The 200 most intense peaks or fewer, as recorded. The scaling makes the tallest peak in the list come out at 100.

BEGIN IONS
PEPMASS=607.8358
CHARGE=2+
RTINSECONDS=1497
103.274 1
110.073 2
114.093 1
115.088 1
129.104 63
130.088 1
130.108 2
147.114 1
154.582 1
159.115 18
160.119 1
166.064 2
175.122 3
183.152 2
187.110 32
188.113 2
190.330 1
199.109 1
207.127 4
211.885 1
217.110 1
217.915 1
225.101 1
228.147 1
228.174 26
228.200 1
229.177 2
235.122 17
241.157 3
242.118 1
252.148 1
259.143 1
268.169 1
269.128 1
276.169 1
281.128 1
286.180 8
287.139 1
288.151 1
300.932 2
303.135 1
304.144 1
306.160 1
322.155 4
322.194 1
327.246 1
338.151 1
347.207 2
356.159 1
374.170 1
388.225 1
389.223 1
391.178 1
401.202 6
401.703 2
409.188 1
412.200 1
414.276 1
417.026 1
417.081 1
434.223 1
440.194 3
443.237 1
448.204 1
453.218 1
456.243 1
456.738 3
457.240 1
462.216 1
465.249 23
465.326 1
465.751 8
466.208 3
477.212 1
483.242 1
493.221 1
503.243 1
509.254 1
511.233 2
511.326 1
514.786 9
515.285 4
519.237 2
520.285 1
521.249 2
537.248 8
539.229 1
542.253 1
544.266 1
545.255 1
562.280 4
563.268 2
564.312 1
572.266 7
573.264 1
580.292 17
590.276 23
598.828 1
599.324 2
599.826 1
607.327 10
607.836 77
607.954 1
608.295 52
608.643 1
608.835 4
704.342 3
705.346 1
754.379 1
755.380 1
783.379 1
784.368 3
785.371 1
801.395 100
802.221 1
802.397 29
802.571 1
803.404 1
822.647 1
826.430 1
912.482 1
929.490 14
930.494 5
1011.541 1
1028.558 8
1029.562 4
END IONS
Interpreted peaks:
m/z 175.12: y1
m/z 276.17: y2
m/z 347.21: y3
m/z 704.34: y6
m/z 801.40: y7
m/z 401.20: y7^2
m/z 929.49: y8
m/z 465.25: y8^2
m/z 1028.56: y9
m/z 514.79: y9^2
m/z 187.11: b2
m/z 286.18: b3
m/z 414.28: b4
m/z 511.33: b5
m/z 259.14: y2-17
m/z 287.14: y5-17^2
m/z 783.38: y7-18
m/z 784.37: y7-17
m/z 456.24: y8-18^2
m/z 456.74: y8-17^2
m/z 1011.54: y9-17
m/z 268.17: b3-18
m/z 159.12: a2
m/z 598.83: precursor-18^2
m/z 599.32: precursor-17^2
m/z 607.84: precursor^2
m/z 228.17: int VK
m/z 327.25: int VVK
m/z 160.12: a2 M+1
m/z 188.11: b2 M+1
m/z 229.18: int VK M+1
m/z 401.70: y7^2 M+1
m/z 457.24: y8-17^2 M+1
m/z 465.75: y8^2 M+1
m/z 515.29: y9^2 M+1
m/z 599.83: precursor-17^2 M+1
m/z 705.35: y6 M+1
m/z 785.37: y7-17 M+1
m/z 802.40: y7 M+1
m/z 803.40: y7 M+2
m/z 930.49: y8 M+1
m/z 1029.56: y9 M+1
What it could be:
* SVVKPNNEATR [99%]
Precursor error: +12.8 ppm | Explained intensity: 59% | Backbone bonds with an ion: 7 of 10 | Protein: Large ribosomal subunit protein uL30 (rpmD, A0AB35G0S4) | Location: 34-44 | Species: Leuconostoc gelidum

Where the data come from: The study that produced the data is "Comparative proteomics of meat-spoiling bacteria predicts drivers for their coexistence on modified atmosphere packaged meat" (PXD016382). The sample: material: bacterial cells; medium: meat simulation medium; time: exponential growth phase. Protein digestion was performed with trypsin. Spectra were recorded on Q Exactive HF-X using HCD fragmentation.